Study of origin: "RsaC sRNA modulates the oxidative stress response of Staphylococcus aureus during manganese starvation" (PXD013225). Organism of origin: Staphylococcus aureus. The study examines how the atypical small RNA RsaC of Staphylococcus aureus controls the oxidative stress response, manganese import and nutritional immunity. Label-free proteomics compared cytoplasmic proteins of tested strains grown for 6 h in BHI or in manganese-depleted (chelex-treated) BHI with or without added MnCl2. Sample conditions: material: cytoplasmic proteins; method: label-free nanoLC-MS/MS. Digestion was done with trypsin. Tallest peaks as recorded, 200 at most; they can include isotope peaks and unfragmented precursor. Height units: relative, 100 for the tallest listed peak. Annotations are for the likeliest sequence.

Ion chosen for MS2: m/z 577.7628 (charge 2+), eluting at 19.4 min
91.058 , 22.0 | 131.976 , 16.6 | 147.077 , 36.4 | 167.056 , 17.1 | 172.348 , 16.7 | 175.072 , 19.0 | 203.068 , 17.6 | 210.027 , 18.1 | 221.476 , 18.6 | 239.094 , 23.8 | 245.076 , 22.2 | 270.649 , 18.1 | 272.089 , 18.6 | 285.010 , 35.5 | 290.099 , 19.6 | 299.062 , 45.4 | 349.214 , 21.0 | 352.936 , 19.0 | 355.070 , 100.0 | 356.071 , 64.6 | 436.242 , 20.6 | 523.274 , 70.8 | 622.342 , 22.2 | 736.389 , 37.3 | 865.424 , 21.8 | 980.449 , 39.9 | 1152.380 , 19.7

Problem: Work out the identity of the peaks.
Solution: 436.242 is y_4 | 523.274 is y_5 +S | 622.342 is y_6 +V | 736.389 is y_7 +N | 865.424 is y_8 +E | 980.449 is y_9 +D | 175.072 is b_2 +SS | 290.099 is b_3 +D | 272.089 is b_3-H2O | 147.077 is a_2 | 203.068 is internal SD | 245.076 is internal DE

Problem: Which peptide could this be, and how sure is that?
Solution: SSDENVSSTTK, probability 99%

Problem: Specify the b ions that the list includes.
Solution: b2 and b3.

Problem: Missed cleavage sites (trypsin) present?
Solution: The peptide contains none.

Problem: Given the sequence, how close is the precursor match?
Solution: The calculated m/z equals 577.7622; accordingly, the error equals +1.0 ppm.